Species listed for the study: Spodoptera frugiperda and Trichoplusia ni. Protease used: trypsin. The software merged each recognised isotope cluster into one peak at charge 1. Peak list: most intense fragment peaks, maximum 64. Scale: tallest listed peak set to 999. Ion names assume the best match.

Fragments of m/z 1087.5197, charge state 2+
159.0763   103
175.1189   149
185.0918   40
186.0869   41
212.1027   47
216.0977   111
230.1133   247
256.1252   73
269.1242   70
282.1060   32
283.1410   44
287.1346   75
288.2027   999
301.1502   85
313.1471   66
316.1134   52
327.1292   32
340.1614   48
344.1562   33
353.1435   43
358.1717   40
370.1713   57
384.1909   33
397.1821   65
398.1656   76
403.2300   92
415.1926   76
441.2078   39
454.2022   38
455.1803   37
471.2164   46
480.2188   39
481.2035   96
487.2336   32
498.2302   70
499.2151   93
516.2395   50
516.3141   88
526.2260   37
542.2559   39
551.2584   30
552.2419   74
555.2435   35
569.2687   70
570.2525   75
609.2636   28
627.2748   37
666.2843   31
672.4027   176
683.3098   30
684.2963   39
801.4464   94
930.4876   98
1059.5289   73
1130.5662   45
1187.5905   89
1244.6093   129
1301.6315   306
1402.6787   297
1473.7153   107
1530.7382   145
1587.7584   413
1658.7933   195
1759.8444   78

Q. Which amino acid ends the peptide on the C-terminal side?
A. R, that is, arginine.

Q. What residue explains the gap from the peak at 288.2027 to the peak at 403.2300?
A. The gap comes to 115.0273. The residue that fits is aspartate (D), residue mass 115.0269.

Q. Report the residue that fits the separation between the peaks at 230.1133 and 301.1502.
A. They sit 71.0369 apart, and that matches alanine (A) (residue mass 71.0371).

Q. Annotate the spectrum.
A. 175.1189 [y1] | 288.2027 [y2] | 403.2300 [y3] | 516.3141 [y4] | 672.4027 [y6] | 801.4464 [y7] | 930.4876 [y8] | 1059.5289 [y9] | 1130.5662 [y10] | 1187.5905 [y11] | 1244.6093 [y12] | 1301.6315 [y13] | 1402.6787 [y14] | 1473.7153 [y15] | 1530.7382 [y16] | 1587.7584 [y17] | 1658.7933 [y18] | 1759.8444 [y19] | 159.0763 [b2] | 230.1133 [b3] | 301.1502 [b4] | 415.1926 [b5] | 516.2395 [b6] | 212.1027 [b3-H2O] | 283.1410 [b4-H2O] | 397.1821 [b5-H2O] | 398.1656 [b5-NH3] | 498.2302 [b6-H2O] | 499.2151 [b6-NH3] | 569.2687 [b7-H2O] | 570.2525 [b7-NH3] | 627.2748 [b8-NH3] | 683.3098 [b9-H2O] | 684.2963 [b9-NH3] | 186.0869 [int(AN)] | 216.0977 [int(NT)] | 269.1242 [int(ANT-H2O)] | 287.1346 [int(ANT)] | 316.1134 [int(EEG)] | 344.1562 [int(NTAG)] | 358.1717 [int(AANT)]

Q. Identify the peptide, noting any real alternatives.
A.
1. TGAANTAGGATGGGAEEEGVLDLR, 0.99

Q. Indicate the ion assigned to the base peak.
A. m/z 288.2027 represents y2, namely the last 2 residues (LR), charge 1+.

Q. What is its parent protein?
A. Uncharacterized protein LOC118277740 isoform X1 (LOC118277740, A0A9R0DRX0, Spodoptera frugiperda), residues 195 to 218; number of other genes with the same peptide: 1.

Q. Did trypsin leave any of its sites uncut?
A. Count: 0.